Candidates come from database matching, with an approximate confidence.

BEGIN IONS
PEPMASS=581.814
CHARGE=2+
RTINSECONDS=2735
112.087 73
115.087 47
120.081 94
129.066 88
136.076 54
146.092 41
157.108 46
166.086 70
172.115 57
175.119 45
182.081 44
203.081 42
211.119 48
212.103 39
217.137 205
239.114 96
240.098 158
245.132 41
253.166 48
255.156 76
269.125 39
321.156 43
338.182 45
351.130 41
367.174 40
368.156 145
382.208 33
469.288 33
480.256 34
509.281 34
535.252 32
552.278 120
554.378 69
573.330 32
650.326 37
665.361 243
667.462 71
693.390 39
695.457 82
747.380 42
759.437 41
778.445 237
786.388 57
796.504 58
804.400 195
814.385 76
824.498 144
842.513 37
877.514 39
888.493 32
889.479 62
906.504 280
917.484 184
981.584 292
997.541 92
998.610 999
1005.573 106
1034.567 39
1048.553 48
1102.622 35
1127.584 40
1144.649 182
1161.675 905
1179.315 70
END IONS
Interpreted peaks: 906.504 -> y7+; 665.361 -> y5+; 778.445 -> y6+; 240.098 -> b2-NH3+; 368.156 -> b3-NH3+; 552.278 -> y4+; 239.114 -> b2-H2O+; 120.081 -> immonium F; 997.541 -> b8+; 112.087 -> immonium R-NH3; 166.086 -> y1+; 889.479 -> y7-NH3+; 367.174 -> b3-H2O+; 1034.567 -> y8+; 480.256 -> b4-H2O+; 535.252 -> y4-NH3+; 888.493 -> y7-H2O+
Proposed peptide: QQQIIRETF (confident, 99%)
Formula: C51H83N15O16
Share of listed intensity explained: 27%
Bond coverage: 6 of 8
Order not shown by the fragments: R6-T8
Probable second peptide in the scan: RQALLIERY [z=2] - 182.081 -> y1+; 338.182 -> y2+; 469.288 -> b4+; 693.390 -> y5+; 695.457 -> b6+; 824.498 -> b7+; 877.514 -> y7+; 1005.573 -> y8+

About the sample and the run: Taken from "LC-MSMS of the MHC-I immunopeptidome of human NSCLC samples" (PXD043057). The sample material stems from Homo sapiens. Sample conditions: material: lung tumor tissue; clinical group: non-small cell lung carcinoma; extract: MHC class I immunoprecipitation (W6/32), eluted peptides. The samples were not digested with a protease. Spectrometer: orbitrap.